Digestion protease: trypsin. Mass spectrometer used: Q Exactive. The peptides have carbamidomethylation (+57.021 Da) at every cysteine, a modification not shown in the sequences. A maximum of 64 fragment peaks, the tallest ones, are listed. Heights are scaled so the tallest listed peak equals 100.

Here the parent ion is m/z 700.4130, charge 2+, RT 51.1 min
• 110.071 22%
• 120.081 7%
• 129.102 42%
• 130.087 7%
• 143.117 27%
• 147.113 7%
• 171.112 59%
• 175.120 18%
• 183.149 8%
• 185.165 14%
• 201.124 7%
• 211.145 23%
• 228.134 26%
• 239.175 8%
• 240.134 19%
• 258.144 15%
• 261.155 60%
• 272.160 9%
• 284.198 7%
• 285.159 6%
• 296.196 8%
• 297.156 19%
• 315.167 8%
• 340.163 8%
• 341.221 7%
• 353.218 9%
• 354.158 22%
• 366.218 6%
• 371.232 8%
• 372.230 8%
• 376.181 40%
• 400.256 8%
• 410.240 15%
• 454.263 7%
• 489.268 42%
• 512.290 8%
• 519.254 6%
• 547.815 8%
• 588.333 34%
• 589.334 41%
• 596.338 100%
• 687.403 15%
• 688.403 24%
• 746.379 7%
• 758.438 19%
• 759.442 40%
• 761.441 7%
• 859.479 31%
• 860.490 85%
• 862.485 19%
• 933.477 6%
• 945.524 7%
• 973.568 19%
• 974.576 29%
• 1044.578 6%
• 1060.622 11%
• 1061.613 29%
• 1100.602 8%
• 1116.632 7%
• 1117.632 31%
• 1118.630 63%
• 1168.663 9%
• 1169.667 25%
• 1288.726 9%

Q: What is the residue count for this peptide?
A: Its length is 14 residues.

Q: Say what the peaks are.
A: y1 +K = 147.113; y2 +N = 261.155; y3 +D = 376.181; y4 +I = 489.268; y5 +V = 588.333; y6 +V = 687.403; y7 +A = 758.438; y8 +T = 859.479; y11 +GSL = 1116.632; b2 +LG = 171.112; b3 +L = 284.198; b4 +G = 341.221; y1-H2O = 129.102; y1-NH3 = 130.087; b5-H2O = 410.240; a2 = 143.117; internal GLG = 228.134; internal LGS-H2O = 240.134; internal LGS = 258.144; internal TAV = 272.160; internal GLGS = 315.167

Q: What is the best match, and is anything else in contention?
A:
#1 LGLGSLTAVVIDNK (confidence 99%)
Probably co-isolated: HTTETHLIPLVLQVATGDR (3+), giving y1 = 175.120; b3 = 340.163; y5 = 519.254; y7 = 746.379; b8 = 933.477; y11 = 1168.663